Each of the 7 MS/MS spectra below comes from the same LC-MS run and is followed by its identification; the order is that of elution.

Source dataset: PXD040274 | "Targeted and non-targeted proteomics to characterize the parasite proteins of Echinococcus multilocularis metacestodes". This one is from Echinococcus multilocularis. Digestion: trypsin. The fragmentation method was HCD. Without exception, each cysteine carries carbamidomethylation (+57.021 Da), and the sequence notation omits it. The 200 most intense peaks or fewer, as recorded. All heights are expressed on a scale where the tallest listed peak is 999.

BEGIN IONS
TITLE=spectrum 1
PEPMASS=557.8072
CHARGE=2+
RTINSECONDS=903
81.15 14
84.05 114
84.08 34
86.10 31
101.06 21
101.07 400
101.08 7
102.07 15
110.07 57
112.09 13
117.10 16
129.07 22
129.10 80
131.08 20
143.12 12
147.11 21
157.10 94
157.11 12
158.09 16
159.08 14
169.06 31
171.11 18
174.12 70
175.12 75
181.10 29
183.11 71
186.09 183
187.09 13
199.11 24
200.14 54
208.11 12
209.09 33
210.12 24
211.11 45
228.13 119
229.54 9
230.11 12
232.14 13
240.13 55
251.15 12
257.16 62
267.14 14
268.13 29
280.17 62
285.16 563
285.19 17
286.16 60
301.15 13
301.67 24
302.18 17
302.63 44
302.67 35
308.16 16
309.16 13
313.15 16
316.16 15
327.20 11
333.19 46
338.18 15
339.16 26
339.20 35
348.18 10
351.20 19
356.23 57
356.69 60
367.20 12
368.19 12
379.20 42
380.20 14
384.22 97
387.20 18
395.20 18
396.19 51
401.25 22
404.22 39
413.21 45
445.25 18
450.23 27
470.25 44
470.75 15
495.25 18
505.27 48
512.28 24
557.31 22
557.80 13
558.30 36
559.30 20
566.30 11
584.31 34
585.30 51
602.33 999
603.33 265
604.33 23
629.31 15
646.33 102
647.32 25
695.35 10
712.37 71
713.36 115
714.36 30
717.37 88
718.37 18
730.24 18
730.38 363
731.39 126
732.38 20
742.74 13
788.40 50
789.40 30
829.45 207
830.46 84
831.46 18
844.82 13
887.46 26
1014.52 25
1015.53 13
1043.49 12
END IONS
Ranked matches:
- VGQVQPTAGTR picked at isotope +1 99%
Modified residues: none
Monoisotopic mass: 1112.5938 Da
Share of listed intensity explained: 75%
Cleavages seen: 9 of 10
Fragment annotation: 602.33 y6, 285.16 b3, 101.07 imm(Q), 730.38 y7, 603.33 y6 isotope, 829.45 y8, 186.09 int(GQ), 731.39 y7 isotope, 228.13 int(QV), 713.36 y7-17, 84.05 imm(Q-17), 384.22 b4, 157.10 b2, 830.46 y8 isotope, 129.10 a2, 175.12 y1, 712.37 y7-18, 257.16 a3, 286.16 b3 isotope, 356.69 y7-18^2, 356.23 a4, 200.14 int(QV-28), 585.30 y6-17, 505.27 y5, 333.19 y3, 413.21 int(GQVQ), 470.25 y9-18^2, 404.22 y4, 584.31 y6-18, 714.36 y7-17 isotope, 268.13 b3-17, 181.10 int(PT-18), 1014.52 y10, 301.67 y6^2, 512.28 b5, 199.11 int(PT), 604.33 y6 2nd isotope, 129.07 int(AG), 557.31 parent^2, 131.08 int(GT-28), 831.46 y8 2nd isotope, 387.20 y4-17, 171.11 int(PT-28), 495.25 b5-17, 158.09 y1-17, 102.07 imm(Q) isotope, 316.16 y3-17, 470.75 y9-18^2 isotope, 159.08 int(GT), 267.14 b3-18, 187.09 int(GQ) isotope, 1015.53 y10 isotope, 112.09 imm(R-17), 557.80 parent^2 isotope, 367.20 b4-17, 230.11 int(TAG)

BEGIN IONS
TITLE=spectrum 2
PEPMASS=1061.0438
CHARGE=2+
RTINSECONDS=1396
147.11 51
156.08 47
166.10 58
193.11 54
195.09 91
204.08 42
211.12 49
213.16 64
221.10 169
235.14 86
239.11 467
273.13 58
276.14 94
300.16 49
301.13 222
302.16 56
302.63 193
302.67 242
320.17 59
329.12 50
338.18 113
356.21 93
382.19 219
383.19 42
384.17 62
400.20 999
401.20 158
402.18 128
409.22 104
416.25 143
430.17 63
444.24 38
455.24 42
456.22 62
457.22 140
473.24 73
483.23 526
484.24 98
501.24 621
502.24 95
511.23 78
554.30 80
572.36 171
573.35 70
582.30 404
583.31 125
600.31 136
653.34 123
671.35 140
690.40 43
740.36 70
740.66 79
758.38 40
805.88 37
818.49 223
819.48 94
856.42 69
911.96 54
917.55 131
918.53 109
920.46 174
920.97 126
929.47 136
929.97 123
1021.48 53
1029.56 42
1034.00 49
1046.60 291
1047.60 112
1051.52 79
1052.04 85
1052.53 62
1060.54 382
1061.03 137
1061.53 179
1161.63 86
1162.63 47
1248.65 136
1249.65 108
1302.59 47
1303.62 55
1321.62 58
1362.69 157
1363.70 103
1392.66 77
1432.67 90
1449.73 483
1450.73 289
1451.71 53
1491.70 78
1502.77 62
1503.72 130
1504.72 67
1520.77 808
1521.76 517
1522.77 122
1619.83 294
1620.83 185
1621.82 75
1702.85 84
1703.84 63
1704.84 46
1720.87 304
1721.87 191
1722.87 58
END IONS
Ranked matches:
- VYHTVASNSDEVFVRPTAK picked at isotope +1 99%
Modified residues: none
Monoisotopic mass: 2119.0698 Da
Share of listed intensity explained: 78%
Cleavages seen: 14 of 18
Fragment annotation: 400.20 b3, 1520.77 y14, 501.24 b4, 483.23 b4-18, 1521.76 y14 isotope, 1449.73 y13, 239.11 int(HT), 582.30 b5-18, 1060.54 parent^2, 1720.87 y16, 1619.83 y15, 1046.60 y9, 1450.73 y13 isotope, 818.49 y7, 301.13 int(YH), 382.19 b3-18, 1721.87 y16 isotope, 1620.83 y15 isotope, 920.46 y17-18^2, 572.36 y5, 221.10 int(HT-18), 401.20 b3 isotope, 1362.69 y12, 416.25 y4, 671.35 b6, 600.31 b5, 929.47 y17^2, 1248.65 y11, 917.55 y8, 1503.72 y14-17, 402.18 int(YHT), 920.97 y17-18^2 isotope, 583.31 b5-18 isotope, 929.97 y17^2 isotope, 653.34 b6-18, 1522.77 y14 2nd isotope, 338.18 int(HTV), 1047.60 y9 isotope, 1249.65 y11 isotope, 409.22 int(HTVA), 484.24 b4-18 isotope, 502.24 b4 isotope, 235.14 a2, 1161.63 y10, 1052.04 parent-17^2, 1702.85 y16-18, 1051.52 parent-18^2, 740.36 b7-18, 1504.72 y14-17 isotope, 1703.84 y16-18 isotope, 384.17 int(YHT-18), 1502.77 y14-18, 320.17 int(HTV-18), 1722.87 y16 2nd isotope, 273.13 int(YH-28), 147.11 y1, 211.12 int(HT-28), 1302.59 b12, 1162.63 y10 isotope, 1704.84 y16-18 2nd isotope, 1029.56 y9-17, 383.19 b3-18 isotope, 758.38 b7

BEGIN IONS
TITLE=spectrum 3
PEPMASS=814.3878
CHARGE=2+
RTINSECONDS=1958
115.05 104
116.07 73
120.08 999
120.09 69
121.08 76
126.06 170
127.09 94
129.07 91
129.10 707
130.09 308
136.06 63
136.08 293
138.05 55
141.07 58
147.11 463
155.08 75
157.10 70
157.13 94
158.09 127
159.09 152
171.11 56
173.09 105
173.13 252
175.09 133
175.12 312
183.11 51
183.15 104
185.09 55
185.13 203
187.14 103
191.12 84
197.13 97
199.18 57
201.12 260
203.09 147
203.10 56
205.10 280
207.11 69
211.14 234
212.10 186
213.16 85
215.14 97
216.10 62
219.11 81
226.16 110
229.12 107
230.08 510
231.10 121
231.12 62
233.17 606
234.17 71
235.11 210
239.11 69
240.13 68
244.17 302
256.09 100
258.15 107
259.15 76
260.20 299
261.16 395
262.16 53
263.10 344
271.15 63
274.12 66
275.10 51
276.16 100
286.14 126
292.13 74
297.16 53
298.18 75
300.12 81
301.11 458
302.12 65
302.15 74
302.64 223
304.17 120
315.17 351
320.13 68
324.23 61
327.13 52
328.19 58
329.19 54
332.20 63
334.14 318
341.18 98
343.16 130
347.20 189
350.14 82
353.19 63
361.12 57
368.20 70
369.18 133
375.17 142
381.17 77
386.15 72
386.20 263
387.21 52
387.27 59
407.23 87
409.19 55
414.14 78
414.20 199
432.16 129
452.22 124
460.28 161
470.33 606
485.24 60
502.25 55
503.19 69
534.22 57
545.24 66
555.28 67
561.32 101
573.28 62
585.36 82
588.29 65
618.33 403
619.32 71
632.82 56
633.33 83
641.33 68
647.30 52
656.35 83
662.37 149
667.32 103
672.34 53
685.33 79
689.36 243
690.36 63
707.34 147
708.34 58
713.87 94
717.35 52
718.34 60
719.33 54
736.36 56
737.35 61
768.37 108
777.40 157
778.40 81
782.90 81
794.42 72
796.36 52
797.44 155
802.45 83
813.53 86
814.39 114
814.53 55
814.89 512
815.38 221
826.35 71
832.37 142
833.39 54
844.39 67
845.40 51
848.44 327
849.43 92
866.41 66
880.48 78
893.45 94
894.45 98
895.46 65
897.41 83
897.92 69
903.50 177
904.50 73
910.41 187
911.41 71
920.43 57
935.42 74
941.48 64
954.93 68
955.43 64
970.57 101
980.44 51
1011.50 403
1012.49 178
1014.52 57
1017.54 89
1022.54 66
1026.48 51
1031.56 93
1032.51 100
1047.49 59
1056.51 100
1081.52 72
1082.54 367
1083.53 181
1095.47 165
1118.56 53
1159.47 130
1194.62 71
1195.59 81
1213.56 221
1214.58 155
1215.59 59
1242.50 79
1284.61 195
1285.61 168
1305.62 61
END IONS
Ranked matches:
- GGDIAMAYADTTLAEK picked at isotope +1 99%
Modified residues: none
Monoisotopic mass: 1625.7607 Da
Share of listed intensity explained: 24%
Cleavages seen: 14 of 15
Fragment annotation: 129.10 y1-18, 230.08 b3, 147.11 y1, 1011.50 y9, 1082.54 y10, 315.17 a4, 848.44 y8, 130.09 y1-17, 136.08 imm(Y), 386.20 a5, 1213.56 y11, 414.20 b5, 1284.61 y12, 347.20 y3, 1285.61 y12 isotope, 460.28 y4, 777.40 y7, 662.37 y6, 832.37 b9-18, 343.16 b4, 286.14 int(GDI), 258.15 y2-18, 115.05 b2, 561.32 y5, 276.16 y2, 350.14 int(YAD), 274.12 int(AMA), 545.24 b6, 387.21 int(IAMA)

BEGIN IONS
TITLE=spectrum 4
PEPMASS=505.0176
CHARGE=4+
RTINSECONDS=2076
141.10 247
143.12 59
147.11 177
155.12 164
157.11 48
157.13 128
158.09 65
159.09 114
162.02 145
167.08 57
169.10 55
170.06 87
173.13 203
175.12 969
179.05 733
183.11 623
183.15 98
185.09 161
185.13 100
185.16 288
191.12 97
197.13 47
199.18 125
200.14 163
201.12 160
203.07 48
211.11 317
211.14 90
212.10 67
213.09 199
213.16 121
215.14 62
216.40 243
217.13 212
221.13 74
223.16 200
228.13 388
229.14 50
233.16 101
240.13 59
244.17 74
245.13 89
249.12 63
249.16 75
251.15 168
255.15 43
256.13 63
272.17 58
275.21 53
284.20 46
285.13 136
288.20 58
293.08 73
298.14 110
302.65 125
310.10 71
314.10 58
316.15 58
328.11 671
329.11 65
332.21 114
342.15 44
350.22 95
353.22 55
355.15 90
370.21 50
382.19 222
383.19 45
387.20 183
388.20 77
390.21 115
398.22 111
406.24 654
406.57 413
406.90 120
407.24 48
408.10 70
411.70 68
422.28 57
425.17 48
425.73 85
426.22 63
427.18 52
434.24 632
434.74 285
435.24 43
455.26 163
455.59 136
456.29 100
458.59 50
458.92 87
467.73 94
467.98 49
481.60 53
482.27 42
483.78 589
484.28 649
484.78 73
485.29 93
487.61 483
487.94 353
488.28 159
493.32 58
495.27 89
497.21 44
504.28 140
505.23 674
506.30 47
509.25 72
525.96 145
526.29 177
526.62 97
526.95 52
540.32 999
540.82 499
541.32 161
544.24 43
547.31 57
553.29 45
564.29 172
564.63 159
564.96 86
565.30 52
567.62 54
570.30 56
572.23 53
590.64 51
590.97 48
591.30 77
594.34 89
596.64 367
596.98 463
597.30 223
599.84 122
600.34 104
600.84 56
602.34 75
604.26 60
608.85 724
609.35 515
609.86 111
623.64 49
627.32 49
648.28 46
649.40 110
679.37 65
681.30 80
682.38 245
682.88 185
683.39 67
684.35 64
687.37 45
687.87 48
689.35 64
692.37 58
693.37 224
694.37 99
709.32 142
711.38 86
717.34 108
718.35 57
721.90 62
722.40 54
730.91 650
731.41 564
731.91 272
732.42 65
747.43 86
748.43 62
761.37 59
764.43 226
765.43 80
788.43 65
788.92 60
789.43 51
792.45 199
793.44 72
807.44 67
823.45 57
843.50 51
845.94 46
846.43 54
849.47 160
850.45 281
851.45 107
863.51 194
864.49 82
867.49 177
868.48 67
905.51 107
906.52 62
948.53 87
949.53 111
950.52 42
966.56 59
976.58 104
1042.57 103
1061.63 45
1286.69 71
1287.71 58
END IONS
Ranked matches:
- INPDDPFHIVPNIRPDR picked at isotope +2 99%
Modified residues: none
Monoisotopic mass: 2014.0385 Da
Share of listed intensity explained: 59%
Cleavages seen: 11 of 16
Fragment annotation: 540.32 y9^2, 175.12 y1, 608.85 y10^2, 328.11 int(PDD), 406.24 y10^3, 730.91 y12^2, 434.24 y7^2, 483.78 y8^2, 731.41 y12^2 isotope, 609.35 y10^2 isotope, 540.82 y9^2 isotope, 487.61 y12^3, 596.98 y15^3 isotope, 406.57 y10^3 isotope, 228.13 b2, 596.64 y15^3, 487.94 y12^3 isotope, 211.11 b2-17, 185.16 int(IV-28), 434.74 y7^2 isotope, 850.45 y7-17, 731.91 y12^2 2nd isotope, 682.38 y11^2, 693.37 int(PNIRPD), 382.19 int(PFH), 217.13 int(PF-28), 223.16 int(HI-28), 213.09 int(PD), 682.88 y11^2 isotope, 387.20 y3, 526.29 y13^3 isotope, 867.49 y7, 564.29 y14^3, 251.15 int(HI), 455.26 y11^3, 200.14 a2, 185.09 int(PD-28), 541.32 y9^2 2nd isotope, 849.47 y7-18, 564.63 y14^3 isotope, 488.28 y12^3 2nd isotope, 525.96 y13^3, 285.13 int(FH), 455.59 y11^3 isotope, 599.84 y10-18^2, 213.16 int(IV), 406.90 y10^3 2nd isotope, 609.86 y10^2 2nd isotope, 398.22 int(FHI), 949.53 y8-17, 600.34 y10-17^2, 694.37 int(PNIRPD) isotope, 526.62 y13^3 2nd isotope, 350.22 int(HIV), 495.27 int(PFHI), 245.13 int(PF), 948.53 y8-18, 564.96 y14^3 2nd isotope, 425.73 y7-17^2, 388.20 y3 isotope, 683.39 y11^2 2nd isotope, 212.10 int(NP), 732.42 y12^2 3rd isotope, 788.43 y13^2, 158.09 y1-17, 329.11 int(PDD) isotope, 600.84 y10-17^2 isotope, 572.23 int(PDDPF), 526.95 y13^3 3rd isotope, 565.30 y14^3 3rd isotope, 229.14 b2 isotope, 157.11 y1-18, 407.24 y10^3 3rd isotope, 197.13 int(VP), 845.94 y14^2, 383.19 int(PFH) isotope, 1061.63 y9-18, 435.24 y7^2 2nd isotope, 482.27 int(IRPD)

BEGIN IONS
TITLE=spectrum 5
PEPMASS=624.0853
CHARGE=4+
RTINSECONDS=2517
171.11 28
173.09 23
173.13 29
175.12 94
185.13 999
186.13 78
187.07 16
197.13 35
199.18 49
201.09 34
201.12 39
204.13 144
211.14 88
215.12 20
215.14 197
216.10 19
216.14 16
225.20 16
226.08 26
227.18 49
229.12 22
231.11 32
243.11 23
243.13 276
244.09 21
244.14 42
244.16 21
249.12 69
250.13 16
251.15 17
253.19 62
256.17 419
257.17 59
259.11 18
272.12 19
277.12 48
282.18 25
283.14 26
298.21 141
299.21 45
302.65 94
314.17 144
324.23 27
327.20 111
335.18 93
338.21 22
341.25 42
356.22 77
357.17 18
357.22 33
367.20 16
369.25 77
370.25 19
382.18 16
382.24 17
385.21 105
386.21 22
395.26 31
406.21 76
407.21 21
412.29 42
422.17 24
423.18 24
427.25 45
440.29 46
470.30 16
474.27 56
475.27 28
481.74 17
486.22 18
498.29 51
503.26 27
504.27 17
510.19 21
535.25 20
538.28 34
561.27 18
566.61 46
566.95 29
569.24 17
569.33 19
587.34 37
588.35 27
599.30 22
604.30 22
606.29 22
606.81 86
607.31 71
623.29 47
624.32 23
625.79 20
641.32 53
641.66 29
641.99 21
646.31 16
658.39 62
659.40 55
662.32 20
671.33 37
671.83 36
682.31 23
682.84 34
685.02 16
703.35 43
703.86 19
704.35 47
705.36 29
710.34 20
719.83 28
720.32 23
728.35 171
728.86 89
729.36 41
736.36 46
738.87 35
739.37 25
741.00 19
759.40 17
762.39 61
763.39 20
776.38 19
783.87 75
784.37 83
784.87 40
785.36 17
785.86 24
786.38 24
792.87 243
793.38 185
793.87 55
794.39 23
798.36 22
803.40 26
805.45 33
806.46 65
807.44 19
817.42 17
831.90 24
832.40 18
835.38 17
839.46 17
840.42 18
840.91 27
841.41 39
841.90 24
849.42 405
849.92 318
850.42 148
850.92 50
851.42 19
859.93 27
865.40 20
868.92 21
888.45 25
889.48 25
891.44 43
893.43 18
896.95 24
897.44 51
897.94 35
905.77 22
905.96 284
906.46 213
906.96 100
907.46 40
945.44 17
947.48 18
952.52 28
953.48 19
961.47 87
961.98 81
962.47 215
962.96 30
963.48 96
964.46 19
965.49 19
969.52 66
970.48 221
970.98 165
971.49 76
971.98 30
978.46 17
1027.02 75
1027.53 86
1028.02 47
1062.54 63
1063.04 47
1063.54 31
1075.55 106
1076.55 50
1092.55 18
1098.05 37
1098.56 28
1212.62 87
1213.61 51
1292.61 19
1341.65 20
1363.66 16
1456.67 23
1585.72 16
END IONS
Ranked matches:
- IALAALEILENEHLAERAEAMGK picked at isotope +1 99%
Modified residues: none
Monoisotopic mass: 2491.3105 Da
Share of listed intensity explained: 75%
Cleavages seen: 20 of 22
Fragment annotation: 185.13 b2, 256.17 int(ALA), 849.42 y15^2, 849.92 y15^2 isotope, 905.96 y16^2, 243.13 int(LE), 792.87 y14^2, 970.48 y17^2, 962.47 y9, 906.46 y16^2 isotope, 215.14 int(LE-28), 793.38 y14^2 isotope, 728.35 y13^2, 970.98 y17^2 isotope, 850.42 y15^2 2nd isotope, 204.13 y2, 314.17 int(ALE), 298.21 b3, 327.20 int(ALAA), 1075.55 y10, 385.21 int(AALE), 906.96 y16^2 2nd isotope, 963.48 y9 isotope, 335.18 y3, 728.86 y13^2 isotope, 1212.62 y11, 961.47 y17-18^2, 1027.53 y18^2 isotope, 606.81 y11^2, 784.37 y14-17^2, 961.98 y17-18^2 isotope, 186.13 b2 isotope, 369.25 b4, 356.22 int(LEI), 406.21 y4, 971.49 y17^2 2nd isotope, 783.87 y14-18^2, 1027.02 y18^2, 607.31 y11^2 isotope, 1062.54 y19^2, 762.39 y7, 257.17 int(ALA) isotope, 793.87 y14^2 2nd isotope, 897.44 y16-17^2, 1213.61 y11 isotope, 1076.55 y10 isotope, 850.92 y15^2 3rd isotope, 227.18 int(IL), 199.18 int(IL-28), 1063.04 y19^2 isotope, 1028.02 y18^2 2nd isotope, 566.61 y15^3, 440.29 b5, 427.25 int(ALEI), 891.44 y8, 341.25 a4, 412.29 a5, 244.14 int(LE) isotope, 729.36 y13^2 2nd isotope, 907.46 y16^2 3rd isotope, 784.87 y14-17^2 isotope, 841.41 y15-17^2 isotope, 671.33 y12^2, 1098.05 y20^2, 671.83 y12^2 isotope, 897.94 y16-17^2 isotope, 201.09 int(AE), 538.28 y10^2, 357.22 int(LEI) isotope, 1063.54 y19^2 2nd isotope, 566.95 y15^3 isotope, 719.83 y13-17^2, 1098.56 y20^2 isotope, 840.91 y15-17^2, 226.08 int(EN-18), 896.95 y16-18^2, 785.86 y14-17^2 3rd isotope, 173.09 int(AE-28), 386.21 int(AALE) isotope, 338.21 int(LEI-18), 606.29 y6, 510.19 int(ENEH), 244.09 int(EN), 407.21 y4 isotope, 535.25 y5, 763.39 y7 isotope, 662.32 y12-18^2, 1341.65 y12, 370.25 b4 isotope, 272.12 int(AEA), 216.10 int(EN-28), 840.42 y15-18^2, 357.17 int(LEN), 945.44 y9-17, 785.36 y14-17^2 2nd isotope, 481.74 y9^2, 251.15 int(HL), 685.02 y18^3, 216.14 int(LE-28) isotope

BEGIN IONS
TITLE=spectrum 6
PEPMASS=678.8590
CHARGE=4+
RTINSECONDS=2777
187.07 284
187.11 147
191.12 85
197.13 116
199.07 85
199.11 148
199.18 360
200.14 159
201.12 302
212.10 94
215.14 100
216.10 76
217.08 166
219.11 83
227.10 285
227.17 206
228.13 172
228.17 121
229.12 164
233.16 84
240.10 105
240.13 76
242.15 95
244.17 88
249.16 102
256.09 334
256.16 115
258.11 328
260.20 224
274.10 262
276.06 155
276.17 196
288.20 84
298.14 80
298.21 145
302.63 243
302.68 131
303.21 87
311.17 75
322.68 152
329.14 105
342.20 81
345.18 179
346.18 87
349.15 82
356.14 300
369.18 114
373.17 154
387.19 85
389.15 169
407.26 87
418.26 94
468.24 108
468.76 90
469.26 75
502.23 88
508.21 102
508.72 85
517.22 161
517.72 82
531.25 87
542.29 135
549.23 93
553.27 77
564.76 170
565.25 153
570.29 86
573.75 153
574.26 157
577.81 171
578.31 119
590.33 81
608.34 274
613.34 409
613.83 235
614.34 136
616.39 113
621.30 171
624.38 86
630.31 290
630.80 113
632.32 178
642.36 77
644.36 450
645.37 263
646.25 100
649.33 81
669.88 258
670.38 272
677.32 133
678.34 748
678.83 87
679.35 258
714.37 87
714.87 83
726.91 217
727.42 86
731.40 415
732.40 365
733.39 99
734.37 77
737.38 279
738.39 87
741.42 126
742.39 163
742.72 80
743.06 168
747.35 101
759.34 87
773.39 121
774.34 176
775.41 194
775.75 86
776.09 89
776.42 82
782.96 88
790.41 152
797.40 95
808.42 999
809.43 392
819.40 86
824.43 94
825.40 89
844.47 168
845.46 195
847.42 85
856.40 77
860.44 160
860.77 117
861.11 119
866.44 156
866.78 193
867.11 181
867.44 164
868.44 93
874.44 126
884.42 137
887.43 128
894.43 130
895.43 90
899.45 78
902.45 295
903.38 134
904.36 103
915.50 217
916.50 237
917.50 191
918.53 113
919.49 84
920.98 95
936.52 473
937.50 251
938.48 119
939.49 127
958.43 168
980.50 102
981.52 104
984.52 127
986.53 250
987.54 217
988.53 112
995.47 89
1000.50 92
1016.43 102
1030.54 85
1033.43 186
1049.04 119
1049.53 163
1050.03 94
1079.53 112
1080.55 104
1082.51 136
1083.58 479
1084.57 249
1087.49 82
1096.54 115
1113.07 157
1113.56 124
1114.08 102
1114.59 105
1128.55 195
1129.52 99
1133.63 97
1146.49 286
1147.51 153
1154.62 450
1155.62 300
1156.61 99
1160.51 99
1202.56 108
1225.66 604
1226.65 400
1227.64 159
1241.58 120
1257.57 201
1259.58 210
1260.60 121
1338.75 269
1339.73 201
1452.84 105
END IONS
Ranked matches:
- IGTDVKEQCDLLIAAFKAESNFIK picked at isotope +2 99%
Modified residues: only the fixed ones
Monoisotopic mass: 2709.4048 Da
Share of listed intensity explained: 39%
Cleavages seen: 17 of 23
Fragment annotation: 808.42 y7, 1225.66 y11, 1083.58 y9, 936.52 y8, 1154.62 y10, 613.34 y11^2, 1226.65 y11 isotope, 809.43 y7 isotope, 256.09 int(GTD-18), 1155.62 y10 isotope, 630.31 b11^2, 1146.49 b10, 737.38 y6, 608.34 y5, 670.38 y12^2 isotope, 1338.75 y12, 274.10 int(GTD), 669.88 y12^2, 260.20 y2, 1259.58 b11, 775.41 y20^3, 866.78 y23^3 isotope, 867.11 y23^3 2nd isotope, 621.30 b11-18^2, 577.81 y10^2, 564.76 b10-18^2, 389.15 int(CDL), 743.06 y19^3 2nd isotope, 867.44 y23^3 3rd isotope, 742.39 y19^3, 1049.53 y18^2 isotope, 1113.07 y19^2, 866.44 y23^3, 373.17 int(GTDV), 573.75 b10^2, 565.25 b10-17^2, 1147.51 b10 isotope, 790.41 y7-18, 298.21 int(LIA), 542.29 y9^2, 984.52 y17^2, 1113.56 y19^2 isotope, 1241.58 b11-18, 1049.04 y18^2, 578.31 y10^2 isotope, 256.16 int(IAA), 369.18 b4-18, 468.24 b5-18, 1050.03 y18^2 2nd isotope, 468.76 y8^2, 244.17 a3, 782.96 y14^2, 407.26 y3, 738.39 y6 isotope, 775.75 y20^3 isotope, 387.19 b4, 919.49 y8-17, 349.15 int(SNF), 342.20 int(DLL), 590.33 y5-18, 742.72 y19^3 isotope, 734.37 b13-18^2, 469.26 y8^2 isotope

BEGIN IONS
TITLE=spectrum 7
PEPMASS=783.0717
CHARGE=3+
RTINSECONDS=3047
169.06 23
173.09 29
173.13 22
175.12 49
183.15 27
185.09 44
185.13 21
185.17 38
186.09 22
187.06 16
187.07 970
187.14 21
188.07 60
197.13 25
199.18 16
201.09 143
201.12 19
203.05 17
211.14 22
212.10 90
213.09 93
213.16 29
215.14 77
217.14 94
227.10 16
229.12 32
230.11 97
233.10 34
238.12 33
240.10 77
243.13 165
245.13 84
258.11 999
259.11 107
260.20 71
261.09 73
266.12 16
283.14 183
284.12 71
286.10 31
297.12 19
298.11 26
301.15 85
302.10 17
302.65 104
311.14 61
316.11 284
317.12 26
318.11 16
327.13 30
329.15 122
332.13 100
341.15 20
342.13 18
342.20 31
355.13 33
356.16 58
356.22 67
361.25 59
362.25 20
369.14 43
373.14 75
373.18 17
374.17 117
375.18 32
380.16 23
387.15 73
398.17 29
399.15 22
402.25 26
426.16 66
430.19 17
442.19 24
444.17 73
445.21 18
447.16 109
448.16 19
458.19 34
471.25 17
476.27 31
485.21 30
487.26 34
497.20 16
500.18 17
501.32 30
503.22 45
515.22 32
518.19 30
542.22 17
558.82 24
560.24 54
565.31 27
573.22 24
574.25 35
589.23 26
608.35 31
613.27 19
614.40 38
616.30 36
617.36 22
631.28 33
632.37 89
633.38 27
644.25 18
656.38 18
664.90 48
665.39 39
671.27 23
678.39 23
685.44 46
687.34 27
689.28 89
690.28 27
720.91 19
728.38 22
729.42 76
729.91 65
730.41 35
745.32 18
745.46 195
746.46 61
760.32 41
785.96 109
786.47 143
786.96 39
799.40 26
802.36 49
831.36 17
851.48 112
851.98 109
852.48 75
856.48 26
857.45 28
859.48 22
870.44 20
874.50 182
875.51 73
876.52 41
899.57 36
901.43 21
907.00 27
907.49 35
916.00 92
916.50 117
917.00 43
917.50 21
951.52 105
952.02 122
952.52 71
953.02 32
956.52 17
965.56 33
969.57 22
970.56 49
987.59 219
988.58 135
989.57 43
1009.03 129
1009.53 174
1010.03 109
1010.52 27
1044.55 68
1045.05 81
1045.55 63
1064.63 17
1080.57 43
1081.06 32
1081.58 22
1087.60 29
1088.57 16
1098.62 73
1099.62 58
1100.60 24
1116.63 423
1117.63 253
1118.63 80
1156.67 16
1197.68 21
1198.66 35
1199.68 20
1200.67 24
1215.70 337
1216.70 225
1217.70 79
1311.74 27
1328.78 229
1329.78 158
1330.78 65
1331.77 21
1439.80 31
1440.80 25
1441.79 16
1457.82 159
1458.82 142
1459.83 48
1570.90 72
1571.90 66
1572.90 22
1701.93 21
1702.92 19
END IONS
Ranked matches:
- ADAADAEMLELVELEIRDTLK picked at isotope +2 99%
Modified residues: none
Monoisotopic mass: 2344.1832 Da
Share of listed intensity explained: 78%
Cleavages seen: 18 of 20
Fragment annotation: 258.11 b3, 187.07 b2, 1116.63 y9, 1215.70 y10, 316.11 int(DAE), 1117.63 y9 isotope, 1328.78 y11, 1216.70 y10 isotope, 987.59 y8, 745.46 y6, 874.50 y7, 1009.53 y17^2 isotope, 243.13 int(LE), 1457.82 y12, 1329.78 y11 isotope, 201.09 int(AE), 1458.82 y12 isotope, 988.58 y8 isotope, 1009.03 y17^2, 952.02 y16^2 isotope, 329.15 b4, 916.50 y15^2 isotope, 374.17 int(EML), 851.48 y14^2, 447.16 int(DAEM), 785.96 y13^2, 1010.03 y17^2 2nd isotope, 851.98 y14^2 isotope, 259.11 b3 isotope, 951.52 y16^2, 332.13 int(AEM), 230.11 a3, 217.14 int(ML-28), 916.00 y15^2, 632.37 y5, 301.15 a4, 245.13 int(ML), 1045.05 y18^2 isotope, 1118.63 y9 2nd isotope, 1217.70 y10 2nd isotope, 240.10 b3-18, 215.14 int(TL), 729.42 y12^2, 373.14 int(DAAD), 852.48 y14^2 2nd isotope, 875.51 y7 isotope, 444.17 b5, 387.15 int(ADAE), 1098.62 y9-18, 261.09 int(EM), 1570.90 y13, 260.20 y2, 952.52 y16^2 2nd isotope, 1044.55 y18^2, 356.22 int(LEL), 1571.90 y13 isotope, 426.16 b5-18, 1330.78 y11 2nd isotope, 729.91 y12^2 isotope, 1045.55 y18^2 2nd isotope, 311.14 b4-18, 746.46 y6 isotope, 188.07 b2 isotope, 361.25 y3, 356.16 int(EML-18), 1099.62 y9-18 isotope, 970.56 y8-17, 664.90 y11^2, 1459.83 y12 2nd isotope, 503.22 int(EMLE), 917.00 y15^2 2nd isotope, 876.52 y7 2nd isotope, 665.39 y11^2 isotope, 185.17 int(LV-28), 730.41 y12^2 2nd isotope, 1198.66 y10-17, 907.49 y15-17^2, 233.10 int(EM-28), 487.26 int(MLEL), 229.12 int(VE), 375.18 int(EML) isotope, 953.02 y16^2 3rd isotope, 1439.80 y12-18, 608.35 y10^2, 342.20 int(ELV), 476.27 y4, 213.16 int(LV), 173.09 int(AE-28), 633.38 y5 isotope, 907.00 y15-18^2, 317.12 int(DAE) isotope, 856.48 y7-18, 298.11 int(DAE-18), 1440.80 y12-18 isotope, 197.13 int(TL-18), 558.82 y9^2, 169.06 b2-18, 969.57 y8-18, 1572.90 y13 2nd isotope, 917.50 y15^2 3rd isotope, 1197.68 y10-18, 187.14 int(TL-28), 362.25 y3 isotope, 448.16 int(DAEM) isotope, 201.12 int(VE-28), 445.21 int(AEML), 656.38 y11-17^2, 644.25 b7, 471.25 int(ELVE), 373.18 int(RDT), 497.20 b6-18